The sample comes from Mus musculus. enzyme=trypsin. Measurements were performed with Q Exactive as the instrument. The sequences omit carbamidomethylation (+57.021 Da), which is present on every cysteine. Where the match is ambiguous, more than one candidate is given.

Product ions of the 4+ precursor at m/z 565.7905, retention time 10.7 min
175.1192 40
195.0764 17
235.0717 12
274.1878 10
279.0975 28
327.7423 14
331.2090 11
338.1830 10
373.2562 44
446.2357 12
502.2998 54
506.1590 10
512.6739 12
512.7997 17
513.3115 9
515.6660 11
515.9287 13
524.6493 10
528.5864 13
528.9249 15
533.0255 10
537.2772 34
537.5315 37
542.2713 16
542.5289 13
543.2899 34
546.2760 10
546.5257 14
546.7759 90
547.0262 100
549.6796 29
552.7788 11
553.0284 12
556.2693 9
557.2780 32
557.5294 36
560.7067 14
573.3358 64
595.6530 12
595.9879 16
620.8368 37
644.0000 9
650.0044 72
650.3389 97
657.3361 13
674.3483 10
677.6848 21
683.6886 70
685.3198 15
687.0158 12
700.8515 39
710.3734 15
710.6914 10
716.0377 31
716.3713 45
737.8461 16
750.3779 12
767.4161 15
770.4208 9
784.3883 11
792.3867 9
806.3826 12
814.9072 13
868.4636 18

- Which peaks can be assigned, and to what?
  175.12 = y1 +R | 274.19 = y2 +V | 373.26 = y3 +V | 502.30 = y4 +E | 573.34 = y5 +A | 767.42 = y7 +GH | 868.46 = y8 +T | 512.80 = y9(2+) +K(me2) | 620.84 = y11(2+) +SE | 700.85 = y12(2+) +C | 814.91 = y14(2+) +EV | 595.65 = y15(3+) +K(me2) | 650.00 = y16(3+) +Y | 683.69 = y17(3+) +T | 716.04 = y18(3+) +P | 537.28 = y18(4+) | 195.08 = b2-17 | 537.53 = y18(4+)+i | 595.99 = y15(3+)+i | 650.34 = y16(3+)+i | 716.37 = y18(3+)+i

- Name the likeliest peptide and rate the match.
  NPTYK(me2)EVCSEK(me2)TGHAEVVR, 0.85; something else, 0.15